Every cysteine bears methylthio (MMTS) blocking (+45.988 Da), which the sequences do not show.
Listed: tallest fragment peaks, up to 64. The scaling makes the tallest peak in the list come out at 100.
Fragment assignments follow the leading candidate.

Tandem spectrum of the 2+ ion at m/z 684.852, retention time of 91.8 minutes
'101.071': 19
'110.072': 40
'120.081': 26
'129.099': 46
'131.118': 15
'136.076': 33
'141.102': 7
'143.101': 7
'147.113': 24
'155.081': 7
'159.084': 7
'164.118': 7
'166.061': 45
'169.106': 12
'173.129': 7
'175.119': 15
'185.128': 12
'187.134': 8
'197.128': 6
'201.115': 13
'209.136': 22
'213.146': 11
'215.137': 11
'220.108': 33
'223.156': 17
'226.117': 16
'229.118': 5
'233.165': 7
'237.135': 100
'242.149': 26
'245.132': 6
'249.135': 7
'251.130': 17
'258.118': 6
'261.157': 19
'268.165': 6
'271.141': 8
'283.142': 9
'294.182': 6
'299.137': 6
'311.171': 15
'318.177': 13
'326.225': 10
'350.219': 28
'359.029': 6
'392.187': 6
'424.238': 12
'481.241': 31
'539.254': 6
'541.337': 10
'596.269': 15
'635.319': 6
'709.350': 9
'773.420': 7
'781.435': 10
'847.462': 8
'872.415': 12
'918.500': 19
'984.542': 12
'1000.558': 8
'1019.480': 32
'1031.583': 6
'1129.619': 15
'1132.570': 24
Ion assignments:
- 147.11: y1
- 261.16: y2
- 318.18: y3
- 481.24: y4
- 596.27: y5
- 709.35: y6
- 872.42: y7
- 1019.48: y8
- 1132.57: y9
- 635.32: y10(2+)
- 237.14: b2
- 350.22: b3
- 229.12: int(ID)
- 539.25: int(FYID)
- 110.07: imm. H
- 120.08: imm. F
- 136.08: imm. Y
Peptide call: VHIFYIDYGNK
Certainty: very strong, 99%
Monoisotopic mass: 1367.6874 Da; Intensity explained: 42%; Source protein: Staphylococcal nuclease domain-containing protein 1 (Q90XD9); Location: 563-573; Protein's organism: Gallus gallus; Residues the ladder does not order: none

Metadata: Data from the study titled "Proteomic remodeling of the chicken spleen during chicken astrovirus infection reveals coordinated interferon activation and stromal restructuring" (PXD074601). The sample analysed here came from Gallus gallus. Sample conditions: strain: specific-pathogen-free White Leghorn; material: spleen; time: 4 days post-infection. The protein sample was treated with trypsin for digestion. Instrument = Q Exactive.